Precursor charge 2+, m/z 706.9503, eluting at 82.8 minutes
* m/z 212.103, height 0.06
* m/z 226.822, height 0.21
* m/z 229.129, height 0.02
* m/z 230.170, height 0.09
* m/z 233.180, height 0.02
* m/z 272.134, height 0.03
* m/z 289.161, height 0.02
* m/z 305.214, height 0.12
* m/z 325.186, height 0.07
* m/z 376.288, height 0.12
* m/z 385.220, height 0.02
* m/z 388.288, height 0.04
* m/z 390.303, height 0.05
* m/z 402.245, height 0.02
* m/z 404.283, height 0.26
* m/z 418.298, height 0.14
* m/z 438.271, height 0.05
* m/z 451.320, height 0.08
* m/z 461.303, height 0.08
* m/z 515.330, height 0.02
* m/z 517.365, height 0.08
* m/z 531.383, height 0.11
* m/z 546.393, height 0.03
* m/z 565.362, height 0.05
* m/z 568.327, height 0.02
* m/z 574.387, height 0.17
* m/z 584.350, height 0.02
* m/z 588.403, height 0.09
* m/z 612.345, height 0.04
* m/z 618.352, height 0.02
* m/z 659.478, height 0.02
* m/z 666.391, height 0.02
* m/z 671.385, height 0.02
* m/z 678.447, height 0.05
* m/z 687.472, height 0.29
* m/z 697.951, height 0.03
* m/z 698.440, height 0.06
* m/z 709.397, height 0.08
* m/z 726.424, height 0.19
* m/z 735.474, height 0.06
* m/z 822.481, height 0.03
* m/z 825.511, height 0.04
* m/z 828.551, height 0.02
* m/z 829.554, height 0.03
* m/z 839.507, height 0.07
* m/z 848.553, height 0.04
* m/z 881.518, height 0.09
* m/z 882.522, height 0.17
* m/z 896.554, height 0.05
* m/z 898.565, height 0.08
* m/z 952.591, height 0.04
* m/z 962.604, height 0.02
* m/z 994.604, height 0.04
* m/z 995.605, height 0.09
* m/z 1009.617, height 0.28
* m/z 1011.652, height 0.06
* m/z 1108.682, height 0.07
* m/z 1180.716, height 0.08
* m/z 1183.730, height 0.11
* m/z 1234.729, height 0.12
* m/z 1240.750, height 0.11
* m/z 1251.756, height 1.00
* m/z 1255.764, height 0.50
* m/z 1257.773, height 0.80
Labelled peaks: {"272.134": "y2-NH3", "289.161": "y2", "305.214": "intact tag", "325.186": "internal-LPN", "376.288": "a1", "385.220": "y3-NH3", "402.245": "y3", "404.283": "b1", "438.271": "internal-LLPN", "461.303": "b2", "515.330": "y4", "546.393": "a3", "574.387": "b3", "612.345": "y5-NH3", "659.478": "a4", "687.472": "b4", "698.440": "precursor-NH3 2+", "709.397": "y6-NH3", "726.424": "y6", "822.481": "y7-NH3", "839.507": "y7", "898.565": "b6", "952.591": "y8", "1009.617": "y9", "1011.652": "b7"}
Assignment: [TMTpro]-VGLLPNLINR [99%]
Modifications: a TMTpro tag on the N-terminus
Mass error: +1.7 ppm
Bond coverage: 7 of 9
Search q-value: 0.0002
Neutral mass: 1411.886 Da
Residues the ladder does not order: P5-N6, N9-R10
Another precursor seems to contribute: [TMTpro]-VIAFLNK[TMTpro] (2+, m/z 706.96): y1 451.320, b2 517.365, y2 565.362, b3 588.403, y3 678.447, b4 735.474, y4 825.511, b5 848.553, y5 896.554, b6 962.604

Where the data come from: The sample was digested using trypsin. The experiment used Orbitrap Fusion Lumos as its mass spectrometer.